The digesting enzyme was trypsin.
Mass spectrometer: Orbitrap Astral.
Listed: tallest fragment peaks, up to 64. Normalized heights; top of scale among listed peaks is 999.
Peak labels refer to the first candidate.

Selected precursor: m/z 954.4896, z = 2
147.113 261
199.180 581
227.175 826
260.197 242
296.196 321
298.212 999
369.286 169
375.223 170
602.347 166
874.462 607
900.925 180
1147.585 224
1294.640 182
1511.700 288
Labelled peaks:
* 147.113 = y1
* 260.197 = y2
* 375.223 = y3
* 602.347 = y5
* 874.462 = y8
* 1147.585 = y10
* 1294.640 = y11
* 1511.700 = y13
* 227.175 = b2
* 298.212 = b3
* 199.180 = a2
Top candidate: LIAVGC[Carbamidomethyl]FC[Carbamidomethyl]IGTNQVDLK, firm, 99%
Molecular formula: C83H138N22O25S2
Matched intensity: 87%
Cleavages seen: 10 of 16
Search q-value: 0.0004
Observed mass: 1906.965 Da
Residues whose order the peaks leave open: G5-C6, C8-I9, G10-N12, Q13-V14